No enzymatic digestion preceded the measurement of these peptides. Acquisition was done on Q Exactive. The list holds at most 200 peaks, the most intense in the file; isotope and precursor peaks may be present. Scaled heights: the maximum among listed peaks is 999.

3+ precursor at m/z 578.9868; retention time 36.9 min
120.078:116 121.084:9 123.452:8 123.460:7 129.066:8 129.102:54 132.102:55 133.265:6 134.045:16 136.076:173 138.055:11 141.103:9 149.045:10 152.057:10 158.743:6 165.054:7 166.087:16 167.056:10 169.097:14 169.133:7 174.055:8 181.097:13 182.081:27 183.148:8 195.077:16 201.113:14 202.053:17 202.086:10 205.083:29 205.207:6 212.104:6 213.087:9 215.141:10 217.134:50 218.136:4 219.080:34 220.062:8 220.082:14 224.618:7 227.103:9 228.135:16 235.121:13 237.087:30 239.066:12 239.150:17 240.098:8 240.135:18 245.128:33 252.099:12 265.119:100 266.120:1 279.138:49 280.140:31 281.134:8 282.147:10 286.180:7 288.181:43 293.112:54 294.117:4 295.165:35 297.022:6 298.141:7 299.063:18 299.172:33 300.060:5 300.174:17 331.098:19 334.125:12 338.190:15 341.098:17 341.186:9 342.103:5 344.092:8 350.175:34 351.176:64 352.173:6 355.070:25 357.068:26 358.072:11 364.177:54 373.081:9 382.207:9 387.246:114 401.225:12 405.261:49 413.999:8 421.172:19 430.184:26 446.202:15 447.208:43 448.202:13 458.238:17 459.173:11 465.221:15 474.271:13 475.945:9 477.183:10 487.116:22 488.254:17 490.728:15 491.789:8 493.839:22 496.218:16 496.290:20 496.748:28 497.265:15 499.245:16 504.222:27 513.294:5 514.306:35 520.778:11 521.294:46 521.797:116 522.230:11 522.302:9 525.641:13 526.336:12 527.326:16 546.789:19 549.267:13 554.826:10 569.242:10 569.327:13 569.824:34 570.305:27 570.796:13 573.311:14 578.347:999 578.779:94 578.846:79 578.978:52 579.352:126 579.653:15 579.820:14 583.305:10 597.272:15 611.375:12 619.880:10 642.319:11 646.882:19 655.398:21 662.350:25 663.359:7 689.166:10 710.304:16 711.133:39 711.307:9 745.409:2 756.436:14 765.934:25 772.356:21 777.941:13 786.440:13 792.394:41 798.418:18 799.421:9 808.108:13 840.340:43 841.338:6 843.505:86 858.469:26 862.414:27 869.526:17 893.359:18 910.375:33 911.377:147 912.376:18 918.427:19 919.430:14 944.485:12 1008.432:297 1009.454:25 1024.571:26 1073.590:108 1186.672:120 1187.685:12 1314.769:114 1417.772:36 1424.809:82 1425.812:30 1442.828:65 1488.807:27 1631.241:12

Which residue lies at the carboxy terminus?
That is aspartate (D).

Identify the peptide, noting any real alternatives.
- YEQKITELRQKLAD (secure)

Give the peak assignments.
y1 at 134.045 | y2 at 205.083 | y7 at 843.505 | y9 at 1073.590 | y10 at 1186.672 | y11 at 1314.769 | y12 at 1442.828 | y13++ at 786.440 | b2 at 293.112 | b3 at 421.172 | b4 at 549.267 | b5 at 662.350 | b6++ at 382.207 | b11 at 1417.772 | b12++ at 765.934 | y12-H2O at 1424.809 | a2 at 265.119 | parent-NH3+++ at 573.311 | immonium Y at 136.076 | a2 M+1 at 266.120 | b2 M+1 at 294.117 | b5 M+1 at 663.359 | y10 M+1 at 1187.685 | y12-H2O M+1 at 1425.812

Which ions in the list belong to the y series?
y1, y2, y7, y9, y10, y11, y12 and y13.

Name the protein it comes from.
TNFAIP3-interacting protein 1 (TNIP1, Q15025), residues 331 to 344.